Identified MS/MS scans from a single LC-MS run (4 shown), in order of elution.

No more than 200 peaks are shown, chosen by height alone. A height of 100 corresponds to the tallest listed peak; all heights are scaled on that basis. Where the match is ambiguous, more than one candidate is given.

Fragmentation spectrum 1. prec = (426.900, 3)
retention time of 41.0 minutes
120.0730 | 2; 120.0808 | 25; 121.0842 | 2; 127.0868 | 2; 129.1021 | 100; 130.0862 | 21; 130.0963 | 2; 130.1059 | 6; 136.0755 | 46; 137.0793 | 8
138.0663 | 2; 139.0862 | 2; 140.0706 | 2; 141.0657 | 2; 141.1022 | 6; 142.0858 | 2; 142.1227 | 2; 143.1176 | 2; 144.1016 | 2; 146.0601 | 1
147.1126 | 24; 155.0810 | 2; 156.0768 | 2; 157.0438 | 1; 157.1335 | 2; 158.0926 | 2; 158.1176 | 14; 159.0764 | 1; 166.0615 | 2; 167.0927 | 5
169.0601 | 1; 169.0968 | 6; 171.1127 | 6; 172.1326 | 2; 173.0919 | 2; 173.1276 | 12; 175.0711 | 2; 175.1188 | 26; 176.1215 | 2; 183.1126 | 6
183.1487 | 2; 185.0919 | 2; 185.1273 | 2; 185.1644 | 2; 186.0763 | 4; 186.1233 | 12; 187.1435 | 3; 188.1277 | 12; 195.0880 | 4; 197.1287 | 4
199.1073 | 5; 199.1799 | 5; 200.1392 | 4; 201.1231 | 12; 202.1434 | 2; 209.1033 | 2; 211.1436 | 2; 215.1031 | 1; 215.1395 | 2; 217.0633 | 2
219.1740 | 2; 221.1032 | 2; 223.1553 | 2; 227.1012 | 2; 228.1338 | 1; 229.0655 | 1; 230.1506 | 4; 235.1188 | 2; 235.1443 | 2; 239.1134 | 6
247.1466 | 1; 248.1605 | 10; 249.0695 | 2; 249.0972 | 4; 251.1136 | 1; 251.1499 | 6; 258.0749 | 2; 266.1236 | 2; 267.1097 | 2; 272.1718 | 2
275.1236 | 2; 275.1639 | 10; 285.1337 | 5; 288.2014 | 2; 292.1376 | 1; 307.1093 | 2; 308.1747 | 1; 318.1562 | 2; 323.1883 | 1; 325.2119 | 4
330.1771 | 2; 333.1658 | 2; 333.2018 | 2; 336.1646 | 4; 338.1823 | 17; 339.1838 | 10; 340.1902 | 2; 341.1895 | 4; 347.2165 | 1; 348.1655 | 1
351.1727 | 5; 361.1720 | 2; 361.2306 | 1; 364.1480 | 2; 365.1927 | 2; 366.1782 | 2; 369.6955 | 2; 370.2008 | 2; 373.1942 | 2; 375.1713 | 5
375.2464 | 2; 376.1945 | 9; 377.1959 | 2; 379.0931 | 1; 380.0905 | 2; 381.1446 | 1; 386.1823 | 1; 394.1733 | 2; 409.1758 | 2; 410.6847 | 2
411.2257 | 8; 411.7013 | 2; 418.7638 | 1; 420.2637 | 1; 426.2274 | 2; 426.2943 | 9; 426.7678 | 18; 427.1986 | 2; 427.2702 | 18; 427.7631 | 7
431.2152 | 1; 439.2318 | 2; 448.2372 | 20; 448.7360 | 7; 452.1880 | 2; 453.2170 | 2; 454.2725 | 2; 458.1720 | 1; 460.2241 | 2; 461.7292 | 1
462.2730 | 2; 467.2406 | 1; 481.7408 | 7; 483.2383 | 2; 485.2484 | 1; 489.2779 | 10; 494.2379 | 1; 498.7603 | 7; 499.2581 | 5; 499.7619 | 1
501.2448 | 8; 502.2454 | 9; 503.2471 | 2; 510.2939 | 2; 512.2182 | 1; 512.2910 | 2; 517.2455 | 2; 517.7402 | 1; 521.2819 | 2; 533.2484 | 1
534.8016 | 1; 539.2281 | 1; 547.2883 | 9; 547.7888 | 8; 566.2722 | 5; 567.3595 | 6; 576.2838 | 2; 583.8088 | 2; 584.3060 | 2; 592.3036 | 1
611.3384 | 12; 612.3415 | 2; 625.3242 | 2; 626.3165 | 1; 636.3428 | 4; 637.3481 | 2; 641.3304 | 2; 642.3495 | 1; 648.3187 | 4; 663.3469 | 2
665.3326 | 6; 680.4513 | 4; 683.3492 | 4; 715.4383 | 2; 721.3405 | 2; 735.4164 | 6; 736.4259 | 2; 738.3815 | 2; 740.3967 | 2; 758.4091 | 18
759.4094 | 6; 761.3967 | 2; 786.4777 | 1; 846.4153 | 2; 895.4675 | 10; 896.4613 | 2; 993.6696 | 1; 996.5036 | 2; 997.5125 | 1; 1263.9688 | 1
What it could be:
1. GKPTHFTVYTK | fairly high, 90%
Formula: C60H91N15O16
Theoretical neutral mass: 1277.6768 Da
Organism: Homo sapiens
Measured neutral mass: 1277.678 Da
Stretches of unproven order: G1-K2
Peak assignments: immonium F at 120.08; immonium F 13C at 121.08; y1-H2O at 129.10; y1-NH3 at 130.09; y1-H2O 13C at 130.11; immonium Y at 136.08; immonium Y 13C at 137.08; y1 at 147.11; b2-NH3 at 169.10; b2 at 186.12; y2-H2O at 230.15; y2 at 248.16; int. PTH-H2O at 318.16; int. PTH at 336.16; y9+++ at 365.19; b7-H2O++ at 376.19; int. THF at 386.18; y3 at 411.23; y7-H2O++ at 439.23; y7++ at 448.24; y7++ 13C at 448.74; int. PTHF at 483.24; int. HFTV at 485.25; y8++ at 498.76; y8++ 13C at 499.26; y8++ 13C2 at 499.76; y4 at 510.29; b5 at 521.28; y9++ at 547.29; y9++ 13C at 547.79; y5 at 611.34; y5 13C at 612.34; int. PTHFTV at 683.35; y6-H2O at 740.40; y6 at 758.41; y6 13C at 759.41; y7 at 895.47

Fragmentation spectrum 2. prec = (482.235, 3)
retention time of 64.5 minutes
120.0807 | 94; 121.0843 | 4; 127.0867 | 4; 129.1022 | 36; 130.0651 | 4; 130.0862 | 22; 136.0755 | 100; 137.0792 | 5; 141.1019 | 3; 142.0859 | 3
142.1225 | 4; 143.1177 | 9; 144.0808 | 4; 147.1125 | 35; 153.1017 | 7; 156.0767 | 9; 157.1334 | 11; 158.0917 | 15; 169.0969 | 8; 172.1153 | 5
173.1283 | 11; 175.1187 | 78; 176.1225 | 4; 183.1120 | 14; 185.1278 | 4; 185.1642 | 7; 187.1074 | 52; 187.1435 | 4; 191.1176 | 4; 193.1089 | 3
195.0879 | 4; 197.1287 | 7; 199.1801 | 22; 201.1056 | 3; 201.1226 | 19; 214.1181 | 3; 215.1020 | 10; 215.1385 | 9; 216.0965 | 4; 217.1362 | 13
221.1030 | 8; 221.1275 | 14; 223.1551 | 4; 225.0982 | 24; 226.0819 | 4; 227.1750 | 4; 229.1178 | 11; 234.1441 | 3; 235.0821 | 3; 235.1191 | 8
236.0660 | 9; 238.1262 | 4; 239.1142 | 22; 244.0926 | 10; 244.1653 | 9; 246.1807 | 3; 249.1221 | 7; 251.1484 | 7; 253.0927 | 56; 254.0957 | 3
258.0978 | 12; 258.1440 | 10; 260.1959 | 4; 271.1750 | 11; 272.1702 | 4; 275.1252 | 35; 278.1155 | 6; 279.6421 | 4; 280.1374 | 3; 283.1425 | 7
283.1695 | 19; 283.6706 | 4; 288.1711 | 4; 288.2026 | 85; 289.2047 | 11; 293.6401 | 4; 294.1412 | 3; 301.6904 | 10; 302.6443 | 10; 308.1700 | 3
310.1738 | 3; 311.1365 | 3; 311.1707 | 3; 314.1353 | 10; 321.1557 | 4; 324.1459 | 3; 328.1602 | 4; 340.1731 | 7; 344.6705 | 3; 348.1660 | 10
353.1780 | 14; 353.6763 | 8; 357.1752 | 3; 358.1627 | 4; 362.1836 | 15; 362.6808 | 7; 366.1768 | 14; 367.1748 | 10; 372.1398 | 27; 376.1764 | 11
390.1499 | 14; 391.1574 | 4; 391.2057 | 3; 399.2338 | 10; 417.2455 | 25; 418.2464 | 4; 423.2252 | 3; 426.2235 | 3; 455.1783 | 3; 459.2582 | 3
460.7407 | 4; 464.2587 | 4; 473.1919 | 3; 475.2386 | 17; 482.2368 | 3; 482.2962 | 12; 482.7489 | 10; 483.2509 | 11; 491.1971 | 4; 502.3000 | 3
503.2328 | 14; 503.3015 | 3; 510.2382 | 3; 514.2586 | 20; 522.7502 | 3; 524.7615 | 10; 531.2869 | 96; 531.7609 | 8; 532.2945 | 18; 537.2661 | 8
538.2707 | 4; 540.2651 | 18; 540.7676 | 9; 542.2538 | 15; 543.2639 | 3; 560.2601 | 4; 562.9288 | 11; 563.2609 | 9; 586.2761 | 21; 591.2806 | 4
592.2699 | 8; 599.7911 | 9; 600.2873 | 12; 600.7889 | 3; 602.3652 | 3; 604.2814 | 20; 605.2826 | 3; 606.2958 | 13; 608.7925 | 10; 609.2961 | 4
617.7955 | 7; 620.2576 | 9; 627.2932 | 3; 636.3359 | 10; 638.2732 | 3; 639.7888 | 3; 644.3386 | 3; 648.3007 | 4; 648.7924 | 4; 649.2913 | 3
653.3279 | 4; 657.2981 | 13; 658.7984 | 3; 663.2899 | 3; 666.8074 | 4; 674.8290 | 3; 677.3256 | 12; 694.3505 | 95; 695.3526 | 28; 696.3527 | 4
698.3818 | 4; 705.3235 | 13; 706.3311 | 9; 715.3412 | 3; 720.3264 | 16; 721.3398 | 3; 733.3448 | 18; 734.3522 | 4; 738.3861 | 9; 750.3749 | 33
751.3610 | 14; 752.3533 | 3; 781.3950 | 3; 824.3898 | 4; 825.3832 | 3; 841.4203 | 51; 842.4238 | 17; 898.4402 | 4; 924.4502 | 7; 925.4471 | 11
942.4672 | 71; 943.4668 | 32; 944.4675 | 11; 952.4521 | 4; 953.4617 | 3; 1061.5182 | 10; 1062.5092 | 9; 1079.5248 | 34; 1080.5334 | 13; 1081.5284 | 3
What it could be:
1. [+42.0106]-WHHTFYNELR | fairly high, 90%
Formula: C68H89N19O17
Theoretical neutral mass: 1443.6684 Da
Measured neutral mass: 1443.683 Da
Stretches of unproven order: none
Peak assignments: immonium F at 120.08; immonium F 13C at 121.08; immonium Y at 136.08; immonium Y 13C at 137.08; y1-NH3 at 158.09; y1 at 175.12; y1 13C at 176.12; int. NE-CO at 216.10; int. HT-H2O at 221.10; int. TF-CO at 221.13; int. NE-H2O at 226.08; int. HT at 239.11; int. NE at 244.09; int. TF at 249.12; y2-NH3 at 271.18; int. HH at 275.13; int. YN at 278.12; int. FY-CO at 283.14; y2 at 288.20; y2 13C at 289.20; int. FY at 311.14; int. NEL at 357.18; y3-H2O at 399.23; y3 at 417.25; y3 13C at 418.25; y4-NH3 at 514.26; y4 at 531.29; y4 13C at 532.29; y8++ at 540.27; y8++ 13C at 540.77; y9-H2O++ at 599.79; y9-NH3++ at 600.29; y9-NH3++ 13C at 600.79; y9++ at 608.79; y9++ 13C at 609.30; y5-NH3 at 677.33; y5 at 694.35; y5 13C at 695.35; y5 13C2 at 696.35; y6-NH3 at 824.39; y6 at 841.42; y6 13C at 842.42; y7-H2O at 924.45; y7-NH3 at 925.45; y7 at 942.47; y7 13C at 943.47; y7 13C2 at 944.47; y8-H2O at 1061.52; y8 at 1079.52; y8 13C at 1080.53; y8 13C2 at 1081.53

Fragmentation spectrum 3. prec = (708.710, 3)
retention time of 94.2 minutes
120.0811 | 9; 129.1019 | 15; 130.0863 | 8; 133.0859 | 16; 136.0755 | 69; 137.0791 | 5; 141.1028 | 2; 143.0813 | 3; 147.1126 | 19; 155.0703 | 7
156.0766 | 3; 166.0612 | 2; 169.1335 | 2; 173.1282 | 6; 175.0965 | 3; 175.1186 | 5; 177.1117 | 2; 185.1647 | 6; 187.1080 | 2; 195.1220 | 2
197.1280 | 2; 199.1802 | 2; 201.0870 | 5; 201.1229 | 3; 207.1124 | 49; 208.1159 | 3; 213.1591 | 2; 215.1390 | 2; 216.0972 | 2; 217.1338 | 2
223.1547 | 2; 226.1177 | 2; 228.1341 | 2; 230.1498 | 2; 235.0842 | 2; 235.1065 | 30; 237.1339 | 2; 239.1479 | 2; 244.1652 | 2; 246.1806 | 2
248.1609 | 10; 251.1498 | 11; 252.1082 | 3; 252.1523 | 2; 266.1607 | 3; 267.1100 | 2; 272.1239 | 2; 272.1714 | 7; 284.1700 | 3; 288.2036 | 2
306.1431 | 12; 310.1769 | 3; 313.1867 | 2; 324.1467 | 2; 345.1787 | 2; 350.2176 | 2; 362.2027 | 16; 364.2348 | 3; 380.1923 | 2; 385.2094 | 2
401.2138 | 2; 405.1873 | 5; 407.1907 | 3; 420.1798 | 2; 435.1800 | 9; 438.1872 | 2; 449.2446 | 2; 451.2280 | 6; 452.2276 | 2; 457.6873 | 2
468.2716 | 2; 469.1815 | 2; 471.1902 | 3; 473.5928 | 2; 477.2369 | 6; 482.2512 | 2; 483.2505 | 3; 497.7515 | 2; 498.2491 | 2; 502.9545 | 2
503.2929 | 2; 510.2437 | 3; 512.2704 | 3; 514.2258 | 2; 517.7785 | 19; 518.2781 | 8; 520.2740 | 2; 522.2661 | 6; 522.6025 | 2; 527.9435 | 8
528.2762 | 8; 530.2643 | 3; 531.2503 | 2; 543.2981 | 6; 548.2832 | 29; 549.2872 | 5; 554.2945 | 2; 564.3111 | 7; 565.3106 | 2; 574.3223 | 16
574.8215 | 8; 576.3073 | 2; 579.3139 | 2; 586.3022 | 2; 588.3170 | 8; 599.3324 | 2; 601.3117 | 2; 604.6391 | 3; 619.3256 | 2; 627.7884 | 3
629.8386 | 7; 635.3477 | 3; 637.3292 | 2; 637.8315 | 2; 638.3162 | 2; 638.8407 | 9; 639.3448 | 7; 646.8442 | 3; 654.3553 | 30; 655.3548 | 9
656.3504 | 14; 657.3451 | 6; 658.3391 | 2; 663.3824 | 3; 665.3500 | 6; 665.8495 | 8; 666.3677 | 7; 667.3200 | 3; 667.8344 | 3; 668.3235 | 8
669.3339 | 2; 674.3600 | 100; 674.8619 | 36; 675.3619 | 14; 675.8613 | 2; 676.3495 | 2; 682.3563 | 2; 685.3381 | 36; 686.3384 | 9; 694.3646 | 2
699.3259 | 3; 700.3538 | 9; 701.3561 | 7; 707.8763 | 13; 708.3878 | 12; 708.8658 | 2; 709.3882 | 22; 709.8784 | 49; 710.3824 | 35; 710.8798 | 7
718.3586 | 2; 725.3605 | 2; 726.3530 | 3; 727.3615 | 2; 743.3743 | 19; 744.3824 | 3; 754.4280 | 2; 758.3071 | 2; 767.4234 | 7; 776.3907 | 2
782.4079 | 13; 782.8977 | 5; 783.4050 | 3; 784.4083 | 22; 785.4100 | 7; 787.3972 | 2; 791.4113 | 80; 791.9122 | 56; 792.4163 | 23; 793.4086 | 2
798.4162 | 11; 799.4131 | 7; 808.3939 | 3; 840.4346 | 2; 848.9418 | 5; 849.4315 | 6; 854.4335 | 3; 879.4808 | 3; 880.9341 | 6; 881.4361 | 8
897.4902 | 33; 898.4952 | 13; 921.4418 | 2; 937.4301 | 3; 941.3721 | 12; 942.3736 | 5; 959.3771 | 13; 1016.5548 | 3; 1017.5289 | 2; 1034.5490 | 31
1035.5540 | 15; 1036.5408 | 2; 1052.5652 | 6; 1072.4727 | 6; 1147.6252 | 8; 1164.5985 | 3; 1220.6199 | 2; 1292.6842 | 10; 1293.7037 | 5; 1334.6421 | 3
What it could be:
1. [+43.0058]-DKKKYAAELHLVHWNTK | high, 99%
Formula: C97H150N28O26
Theoretical neutral mass: 2123.1276 Da
Organism: Homo sapiens
Measured neutral mass: 2123.108 Da
Stretches of unproven order: D1-K4, Y5-A6
Peak assignments: y1-H2O at 129.10; y1-NH3 at 130.09; immonium Y at 136.08; immonium Y 13C at 137.08; int. AA at 143.08; y1 at 147.11; int. LV-CO at 185.16; int. AE at 201.09; int. YA-CO at 207.11; int. YA-CO 13C at 208.12; int. LV at 213.16; int. NT at 216.10; int. LH-CO at 223.15; y2-H2O at 230.15; int. YA at 235.11; int. VH at 237.13; y2 at 248.16; int. LH at 251.15; int. LH 13C at 252.15; int. AAE at 272.12; int. YAA at 306.14; int. HW at 324.15; y3-NH3 at 345.18; int. HLV at 350.22; y3 at 362.20; int. LHL at 364.23; int. ELH at 380.19; int. AAEL at 385.21; int. HWN at 438.19; y7++ at 449.24; int. AELH at 451.23; int. AELH 13C at 452.23; y8++ at 517.78; y8++ 13C at 518.28; y4-H2O at 530.26; y4-NH3 at 531.25; y4 at 548.28; y4 13C at 549.29; y9++ at 574.32; y9++ 13C at 574.82; y10-H2O++ at 629.84; y10++ at 638.84; y10++ 13C at 639.34; y11-H2O++ at 665.35; y11-NH3++ at 665.85; y5-H2O at 667.32; y5-NH3 at 668.32; y11++ at 674.36; y11++ 13C at 674.86; y11++ 13C2 at 675.36; y11++ 13C3 at 675.86; y5 at 685.34; y5 13C at 686.34; y13-H2O++ at 782.41; y13-NH3++ at 782.90; y13-NH3++ 13C at 783.41; y6 at 784.41; y6 13C at 785.41; y13++ at 791.41; y13++ 13C at 791.91; y13++ 13C2 at 792.42; y7-H2O at 879.48; y7 at 897.49; y7 13C at 898.50; y8-H2O at 1016.55; y8-NH3 at 1017.53; y8 at 1034.55; y8 13C at 1035.55; y9 at 1147.63

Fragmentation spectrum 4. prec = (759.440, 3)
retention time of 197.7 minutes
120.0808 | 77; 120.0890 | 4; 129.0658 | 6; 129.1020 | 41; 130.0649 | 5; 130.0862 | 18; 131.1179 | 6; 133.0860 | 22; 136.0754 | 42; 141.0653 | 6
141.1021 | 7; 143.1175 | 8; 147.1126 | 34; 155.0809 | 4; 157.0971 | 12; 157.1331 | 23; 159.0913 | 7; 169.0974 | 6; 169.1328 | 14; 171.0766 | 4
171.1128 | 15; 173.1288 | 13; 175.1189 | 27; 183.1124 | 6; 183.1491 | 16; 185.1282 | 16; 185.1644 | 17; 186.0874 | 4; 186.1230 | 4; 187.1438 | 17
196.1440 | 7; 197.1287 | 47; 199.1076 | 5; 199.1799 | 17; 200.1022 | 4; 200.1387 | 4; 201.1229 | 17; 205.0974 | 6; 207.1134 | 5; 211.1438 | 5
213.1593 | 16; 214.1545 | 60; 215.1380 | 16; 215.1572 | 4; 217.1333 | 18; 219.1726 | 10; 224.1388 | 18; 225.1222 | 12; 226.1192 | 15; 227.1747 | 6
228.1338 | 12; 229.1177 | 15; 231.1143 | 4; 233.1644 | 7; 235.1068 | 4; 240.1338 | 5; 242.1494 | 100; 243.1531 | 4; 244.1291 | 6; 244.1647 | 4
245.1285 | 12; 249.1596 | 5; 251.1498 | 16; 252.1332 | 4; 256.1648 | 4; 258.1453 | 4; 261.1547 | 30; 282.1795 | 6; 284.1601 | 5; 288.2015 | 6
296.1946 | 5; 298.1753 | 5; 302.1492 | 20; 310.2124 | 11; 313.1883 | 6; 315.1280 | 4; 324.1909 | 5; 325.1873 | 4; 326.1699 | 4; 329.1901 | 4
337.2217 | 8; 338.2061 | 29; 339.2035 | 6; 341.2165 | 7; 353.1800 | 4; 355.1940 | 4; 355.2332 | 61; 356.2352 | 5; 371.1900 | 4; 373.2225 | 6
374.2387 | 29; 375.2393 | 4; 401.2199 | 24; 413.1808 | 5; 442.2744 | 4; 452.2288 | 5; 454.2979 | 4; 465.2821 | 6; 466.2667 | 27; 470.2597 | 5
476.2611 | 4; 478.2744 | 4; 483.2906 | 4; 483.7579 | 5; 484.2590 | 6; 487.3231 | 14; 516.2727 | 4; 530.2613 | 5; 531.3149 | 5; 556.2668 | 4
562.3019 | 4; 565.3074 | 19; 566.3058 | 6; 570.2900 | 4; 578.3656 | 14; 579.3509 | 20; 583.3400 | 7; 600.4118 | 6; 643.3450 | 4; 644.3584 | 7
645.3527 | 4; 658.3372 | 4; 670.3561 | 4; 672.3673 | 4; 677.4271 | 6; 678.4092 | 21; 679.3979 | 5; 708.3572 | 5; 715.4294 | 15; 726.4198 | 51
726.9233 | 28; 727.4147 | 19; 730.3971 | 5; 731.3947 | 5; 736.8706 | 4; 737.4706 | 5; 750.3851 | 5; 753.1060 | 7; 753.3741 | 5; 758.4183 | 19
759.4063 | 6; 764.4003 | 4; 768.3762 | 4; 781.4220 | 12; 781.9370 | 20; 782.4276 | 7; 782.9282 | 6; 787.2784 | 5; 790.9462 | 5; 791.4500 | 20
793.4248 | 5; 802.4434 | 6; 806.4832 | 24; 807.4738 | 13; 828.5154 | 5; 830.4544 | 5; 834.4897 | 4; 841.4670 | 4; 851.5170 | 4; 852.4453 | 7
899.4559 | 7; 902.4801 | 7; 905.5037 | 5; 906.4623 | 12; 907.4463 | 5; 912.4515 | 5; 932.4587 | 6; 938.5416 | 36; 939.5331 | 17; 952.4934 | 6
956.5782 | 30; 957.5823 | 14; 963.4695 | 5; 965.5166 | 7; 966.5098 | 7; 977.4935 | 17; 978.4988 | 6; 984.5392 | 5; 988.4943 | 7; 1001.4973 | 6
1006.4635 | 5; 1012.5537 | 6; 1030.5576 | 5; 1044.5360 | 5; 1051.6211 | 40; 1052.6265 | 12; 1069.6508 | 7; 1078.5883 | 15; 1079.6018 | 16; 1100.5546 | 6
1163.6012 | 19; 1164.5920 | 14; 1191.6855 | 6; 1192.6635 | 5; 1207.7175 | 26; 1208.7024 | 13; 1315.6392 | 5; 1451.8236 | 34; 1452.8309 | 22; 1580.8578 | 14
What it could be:
1. QLLQLVEPFGVISNHLILNK picked at isotope +1 | fairly high, 90%
Formula: C106H175N27O28
Theoretical neutral mass: 2274.3100 Da
Organism: Homo sapiens
Measured neutral mass: 2275.298 Da (M+1 peak)
Stretches of unproven order: Q1-L2, L5-V6, P8-F9, G10-V11
Peak assignments: immonium F at 120.08; y1-H2O at 129.10; y1-NH3 at 130.09; y1 at 147.11; int. GV at 157.10; int. IS-CO at 173.13; int. IS-H2O at 183.11; int. LV-CO at 185.16; int. LL-CO at 199.18; int. LN-CO at 200.14; int. IS at 201.12; int. FG at 205.10; int. LV at 213.16; a2 at 214.15; a2 13C at 215.16; int. PF-CO at 217.13; b2-H2O at 224.14; b2-NH3 at 225.12; int. LL at 227.17; int. LN at 228.13; int. VE at 229.12; b2 at 242.15; b2 13C at 243.15; y2-NH3 at 244.13; y4++ at 244.16; int. PF at 245.13; int. HL at 251.15; y2 at 261.15; int. PFG at 302.15; int. VEP at 326.17; b3-H2O at 337.22; b3-NH3 at 338.21; int. QLV at 341.22; b3 at 355.23; b3 13C at 356.24; y3 at 374.24; y3 13C at 375.24; int. PFGV at 401.22; int. LQLV at 454.30; b4-H2O at 465.28; b4-NH3 at 466.27; int. QLVE at 470.26; int. NHLI at 478.27; b4 at 483.29; y4 at 487.32; b5-H2O at 578.37; b5-NH3 at 579.35; y5 at 600.41; b6-H2O at 677.43; b6-NH3 at 678.41; y13++ at 726.42; y13++ 13C at 726.92; y6 at 737.47; prec-H2O+++ at 753.11; y14-H2O++ at 781.94; y14++ at 790.95; y14++ 13C at 791.45; b7-H2O at 806.48; y7-NH3 at 834.49; y7 at 851.52; y8 at 938.54; y9 at 1051.62; y9 13C at 1052.63; y11 at 1207.72; y13 at 1451.82; y13 13C at 1452.83

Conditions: Origin (species): Homo sapiens. Conditions of this sample: run type: fraction series; strain: HEK293; material: cells; dose: 250 µg peptide; fraction: 06. Peptides were fragmented with HCD.